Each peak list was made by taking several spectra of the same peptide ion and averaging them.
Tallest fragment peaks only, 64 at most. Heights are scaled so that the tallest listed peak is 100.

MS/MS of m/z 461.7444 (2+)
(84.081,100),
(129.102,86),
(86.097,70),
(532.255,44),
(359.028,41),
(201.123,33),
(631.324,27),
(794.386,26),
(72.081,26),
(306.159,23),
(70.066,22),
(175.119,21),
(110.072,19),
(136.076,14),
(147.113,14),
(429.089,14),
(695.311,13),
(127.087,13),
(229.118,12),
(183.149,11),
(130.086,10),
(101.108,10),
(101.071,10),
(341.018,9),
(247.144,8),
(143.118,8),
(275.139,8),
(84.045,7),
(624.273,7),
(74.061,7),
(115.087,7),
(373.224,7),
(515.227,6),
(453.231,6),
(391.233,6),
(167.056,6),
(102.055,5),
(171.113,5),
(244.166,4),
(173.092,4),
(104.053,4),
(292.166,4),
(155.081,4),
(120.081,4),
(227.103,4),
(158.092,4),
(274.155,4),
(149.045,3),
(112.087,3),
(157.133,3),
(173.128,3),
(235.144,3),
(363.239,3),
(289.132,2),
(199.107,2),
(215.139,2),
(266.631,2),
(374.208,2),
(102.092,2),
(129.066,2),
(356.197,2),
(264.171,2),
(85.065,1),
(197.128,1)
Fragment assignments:
70.066	imm. P
72.081	imm. V
84.045	imm. E-H2O
84.081	imm. K-NH3
101.108	a1
102.055	imm. E
104.053	imm. M
112.087	imm. R-NH3
136.076	imm. Y
158.092	y1-NH3
175.119	y1
264.171	a2
266.631	y4^2+
274.155	b2-H2O
275.139	b2-NH3
289.132	y2-NH3
292.166	b2
306.159	y2
363.239	a3
373.224	b3-H2O
374.208	b3-NH3
391.233	b3
453.231	p-NH3^2+
515.227	y4-NH3
532.255	y4
631.324	y5
794.386	y6
Candidates:
* KYVPEMR (very strong, 99%)
PTMs: none | Explained intensity: 47% | Protein's organism: Escherichia coli | Order taken from the database: P4-E5

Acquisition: The sample was sourced from Escherichia coli. Fragmentation was carried out by HCD.